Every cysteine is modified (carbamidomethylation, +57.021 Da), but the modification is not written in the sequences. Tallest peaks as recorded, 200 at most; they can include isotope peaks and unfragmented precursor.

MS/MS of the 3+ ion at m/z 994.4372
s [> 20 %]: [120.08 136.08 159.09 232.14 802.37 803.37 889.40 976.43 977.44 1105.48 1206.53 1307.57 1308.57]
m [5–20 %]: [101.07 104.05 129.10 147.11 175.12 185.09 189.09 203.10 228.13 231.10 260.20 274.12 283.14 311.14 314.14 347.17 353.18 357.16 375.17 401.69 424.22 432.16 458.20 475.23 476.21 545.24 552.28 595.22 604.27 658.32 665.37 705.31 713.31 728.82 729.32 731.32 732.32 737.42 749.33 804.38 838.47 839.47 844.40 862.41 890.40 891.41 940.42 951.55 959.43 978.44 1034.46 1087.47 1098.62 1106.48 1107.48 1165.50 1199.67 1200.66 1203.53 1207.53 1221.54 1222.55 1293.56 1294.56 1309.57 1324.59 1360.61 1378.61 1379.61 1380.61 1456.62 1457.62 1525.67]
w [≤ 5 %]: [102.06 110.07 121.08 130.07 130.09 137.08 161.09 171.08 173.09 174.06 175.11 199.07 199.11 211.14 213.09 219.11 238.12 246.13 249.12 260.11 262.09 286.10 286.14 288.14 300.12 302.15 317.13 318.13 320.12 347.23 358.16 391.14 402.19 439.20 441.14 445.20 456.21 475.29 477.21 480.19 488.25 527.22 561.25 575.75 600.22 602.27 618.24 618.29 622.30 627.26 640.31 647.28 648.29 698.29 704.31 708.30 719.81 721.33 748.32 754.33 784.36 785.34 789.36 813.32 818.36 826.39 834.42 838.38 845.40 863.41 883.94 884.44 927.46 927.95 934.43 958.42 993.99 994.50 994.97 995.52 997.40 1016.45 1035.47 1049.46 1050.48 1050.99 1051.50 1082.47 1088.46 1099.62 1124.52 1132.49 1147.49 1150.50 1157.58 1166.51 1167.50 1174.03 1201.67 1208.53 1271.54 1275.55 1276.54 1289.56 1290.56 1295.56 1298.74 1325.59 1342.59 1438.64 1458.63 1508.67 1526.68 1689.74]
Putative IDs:
* TSWTCLLDGMQYFATTESSPTEQDGR, probability 99%
Mods: only the fixed ones; Matched intensity: 75%; Bond coverage: 22 of 25; From protein: Bridge-like lipid transfer protein family member 2 (BLTP2, Q14667); Protein positions: 1623-1648; Neutral mass: 2980.290 Da; Residues whose order the peaks leave open: T1-S2, C5-L6, D8-G9
Labelled peaks:
ion	m/z
y1	175.12
y2	232.14
y3	347.17
y4	475.23
y4++	238.12
y5	604.27
y6	705.31
y7	802.37
y7++	401.69
y8	889.40
y8++	445.20
y9	976.43
y10	1105.48
y11	1206.53
y12	1307.57
y13	1378.61
y14	1525.67
b2	189.09
b3	375.17
b4	476.21
b6	749.33
b7	862.41
b9	1034.46
b10	1165.50
b11	1293.56
b12	1456.62
y7-H2O	784.36
y7-NH3	785.34
y9-H2O	958.42
y10-H2O	1087.47
y12-H2O	1289.56
y13-H2O	1360.61
y14-H2O++	754.33
b2-H2O	171.08
b3-H2O	357.16
b4-H2O	458.20
b5-H2O	618.24
b6-H2O	731.32
b7-H2O	844.40
b8-H2O	959.43
b9-H2O	1016.45
b10-H2O	1147.49
b11-H2O	1275.55
a2	161.09
a6	721.33
a7	834.42
internal-AT	173.09
internal-TT-CO	175.11
internal-SP	185.09
internal-PT	199.11
internal-TT	203.10
internal-TE-H2O	213.09
internal-FA	219.11
internal-TE	231.10
internal-MQ	260.11
internal-TC	262.09
internal-SW	274.12
internal-YF-CO	283.14
internal-LDG	286.14
internal-WT	288.14
internal-TES-H2O	300.12
internal-YF	311.14
internal-GMQ	317.13
internal-TES	318.13
internal-DGMQ	432.16
internal-QYF	439.20
internal-PTEQ	456.21
internal-GMQY	480.19
internal-TCLL	488.25
internal-WTCL	561.25
imm. Q	101.07
imm. E	102.06
imm. M	104.05
imm. F	120.08
imm. Y	136.08
imm. W	159.09
imm. F 13C	121.08
imm. Y 13C	137.08
b3-H2O 13C	358.16
y7++ 13C	402.19
b4 13C	477.21
b6-H2O 13C	732.32
y7 13C	803.37
y7 13C2	804.38
b7-H2O 13C	845.40
b7 13C	863.41
y8 13C	890.40
y8 13C2	891.41
y9 13C	977.44
y9 13C2	978.44
y10-H2O 13C	1088.46
y10 13C	1106.48
y10 13C2	1107.48
b10 13C	1166.51
b10 13C2	1167.50
y11 13C	1207.53
y11 13C2	1208.53
b11 13C	1294.56
b11 13C2	1295.56
y12 13C	1308.57
y12 13C2	1309.57
y13 13C	1379.61
y13 13C2	1380.61
b12 13C	1457.62
b12 13C2	1458.63
y14 13C	1526.68

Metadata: Biological source: Homo sapiens. Protease for the digest: trypsin. Fragmentation mode: HCD.